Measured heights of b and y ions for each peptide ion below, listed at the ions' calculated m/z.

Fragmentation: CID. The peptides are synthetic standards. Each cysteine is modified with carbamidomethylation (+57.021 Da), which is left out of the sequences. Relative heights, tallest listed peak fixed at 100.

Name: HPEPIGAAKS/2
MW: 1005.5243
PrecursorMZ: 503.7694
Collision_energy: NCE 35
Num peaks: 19
217.124 4 y5++
234.145 8 y2+
235.119 41 b2+
273.666 4 y6++
305.182 12 y3+
364.162 8 b3+
376.219 4 y4+
387.201 2 b8++
433.241 27 y5+
435.240 100 y9++
451.248 20 b9++
461.214 6 b4+
546.325 4 y6+
574.298 6 b5+
643.377 43 y7+
702.357 24 b7+
772.420 31 y8+
773.394 96 b8+
869.473 45 y9+

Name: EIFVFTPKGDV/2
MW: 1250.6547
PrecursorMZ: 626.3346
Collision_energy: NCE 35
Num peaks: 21
233.113 1 y2+
243.134 9 b2+
382.203 2 y7++
390.202 17 b3+
418.230 2 y4+
431.737 1 y8++
489.271 25 b4+
505.271 18 y9++
510.282 3 b9++
515.282 39 y5+
561.813 8 y10++
567.795 9 b10++
616.330 42 y6+
636.339 6 b5+
737.387 12 b6+
763.398 100 y7+
862.467 22 y8+
962.535 1 b8+
1009.535 29 y9+
1019.556 1 b9+
1134.583 3 b10+

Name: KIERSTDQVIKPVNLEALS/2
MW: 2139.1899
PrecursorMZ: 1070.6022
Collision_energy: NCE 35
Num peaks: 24
527.330 2 b4+
649.875 1 b11++
698.401 2 b12++
747.936 1 b13++
804.957 3 b14++
807.441 1 y15++
830.437 72 b7+
842.462 20 y8+
861.499 11 b15++
885.491 4 y16++
926.020 21 b16++
950.013 2 y17++
958.495 7 b8+
961.539 25 b17++
970.557 27 y9+
1006.555 5 y18++
1018.081 80 b18++
1057.564 11 b9+
1083.641 3 y10+
1170.648 49 b10+
1182.709 2 y11+
1298.743 100 b11+
1310.768 18 y12+
1494.864 6 b13+

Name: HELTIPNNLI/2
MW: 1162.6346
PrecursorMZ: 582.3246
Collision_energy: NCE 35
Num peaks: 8
380.193 1 b3+
460.235 7 b8++
481.241 2 b4+
516.777 100 b9++
570.325 42 y5+
594.325 32 b5+
919.463 5 b8+
1032.547 2 b9+

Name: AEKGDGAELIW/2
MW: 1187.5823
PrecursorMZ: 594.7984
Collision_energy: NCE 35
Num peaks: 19
201.087 2 b2+
205.097 31 y1+
318.181 14 y2+
329.182 2 b3+
431.265 3 y3+
436.211 16 b9++
492.753 26 b10++
494.759 1 y9++
501.230 5 b5+
558.252 3 b6+
559.280 1 y10++
560.308 6 y4+
629.289 8 b7+
688.366 2 y6+
758.332 10 b8+
860.415 3 y8+
871.416 40 b9+
984.500 100 b10+
988.510 4 y9+

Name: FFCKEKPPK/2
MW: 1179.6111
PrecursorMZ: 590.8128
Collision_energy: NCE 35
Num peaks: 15
244.166 29 y2+
295.144 18 b2+
341.218 100 y3+
443.744 65 y7++
455.175 47 b3+
469.313 59 y4+
517.760 53 b8++
583.270 88 b4+
598.356 18 y5+
712.312 76 b5+
726.451 35 y6+
840.407 76 b6+
886.482 53 y7+
937.460 29 b7+
1033.550 6 y8+

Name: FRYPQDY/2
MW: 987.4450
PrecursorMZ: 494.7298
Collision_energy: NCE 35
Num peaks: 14
182.081 42 y1+
297.108 60 y2+
304.177 35 b2+
346.679 7 b5++
404.193 51 b6++
421.196 1 y6++
425.167 4 y3+
467.240 35 b3+
522.219 23 y4+
564.293 5 b4+
685.283 39 y5+
692.352 100 b5+
807.378 79 b6+
841.384 2 y6+

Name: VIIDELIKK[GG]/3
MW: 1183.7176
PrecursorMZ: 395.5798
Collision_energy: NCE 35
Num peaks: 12
213.160 23 b2+
261.156 3 y1+
372.734 2 y5++
389.251 4 y2+
430.248 6 y6++
462.792 1 b8++
486.790 100 y7++
502.335 6 y3+
543.332 6 y8++
615.419 3 y4+
744.461 4 y5+
859.488 2 y6+

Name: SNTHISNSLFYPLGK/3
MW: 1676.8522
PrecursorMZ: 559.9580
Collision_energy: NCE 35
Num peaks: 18
289.171 1 y5++
362.705 12 y6++
414.271 11 y4+
419.247 5 y7++
421.194 5 b8++
462.763 2 y8++
477.736 38 b9++
551.270 11 b10++
577.334 29 y5+
632.801 5 b11++
640.305 1 b6+
724.403 100 y6+
737.870 2 b13++
738.896 2 y13++
754.348 3 b7+
837.487 3 y7+
841.380 12 b8+
954.464 7 b9+

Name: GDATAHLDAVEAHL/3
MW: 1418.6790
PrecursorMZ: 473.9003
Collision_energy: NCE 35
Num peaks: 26
173.056 6 b2+
235.124 1 y4++
244.093 3 b3+
269.161 4 y2+
284.658 6 y5++
320.177 4 y6++
340.198 8 y3+
345.140 4 b4+
391.177 3 b8++
416.178 10 b5+
426.696 7 b9++
434.232 3 y8++
469.241 1 y4+
502.762 3 y9++
538.280 37 y10++
540.751 3 b11++
553.237 2 b6+
568.309 7 y5+
588.804 26 y11++
624.323 100 y12++
639.346 5 y6+
644.799 8 b13++
681.836 2 y13++
754.373 2 y7+
781.348 2 b8+
852.385 3 b9+

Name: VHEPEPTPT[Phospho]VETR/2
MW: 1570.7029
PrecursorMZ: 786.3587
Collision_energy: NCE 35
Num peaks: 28
237.135 23 b2+
276.167 11 y2+
345.166 1 b6++
366.177 100 b3+
391.676 1 y6++
405.209 10 y3+
444.217 3 b8++
490.726 4 y8++
504.278 15 y4+
555.247 3 y9++
584.258 6 b10++
592.273 25 b5+
603.774 7 y10++
668.295 10 y11++
685.292 7 y5+
689.325 2 b6+
699.303 3 b12++
736.825 18 y12++
883.392 5 y7+
887.426 2 b8+
980.445 27 y8+
1068.440 2 b9+
1109.487 23 y9+
1167.508 7 b10+
1206.540 71 y10+
1296.551 7 b11+
1335.583 4 y11+
1397.599 2 b12+

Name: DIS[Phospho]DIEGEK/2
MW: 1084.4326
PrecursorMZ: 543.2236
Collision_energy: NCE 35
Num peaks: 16
229.118 23 b2+
276.155 4 y2+
288.155 2 y5++
333.177 21 y3+
396.117 7 b3+
429.168 4 y7++
462.219 14 y4+
485.710 22 y8++
511.144 24 b4+
575.304 6 y5+
624.228 4 b5+
690.330 7 y6+
753.270 5 b6+
810.292 2 b7+
857.329 100 y7+
939.334 4 b8+

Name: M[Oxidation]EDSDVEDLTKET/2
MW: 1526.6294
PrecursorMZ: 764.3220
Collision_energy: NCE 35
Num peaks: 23
249.108 2 y2+
277.085 3 b2+
377.203 7 y3+
392.112 3 b3+
478.251 11 y4+
479.144 4 b4+
591.335 7 y5+
594.171 6 b5+
640.272 4 b11++
690.804 13 y12++
693.240 8 b6+
704.793 100 b12++
706.362 23 y6+
822.282 7 b7+
835.404 13 y7+
934.473 6 y8+
937.309 9 b8+
1049.500 4 y9+
1050.393 14 b9+
1136.532 7 y10+
1151.441 14 b10+
1251.559 7 y11+
1279.536 12 b11+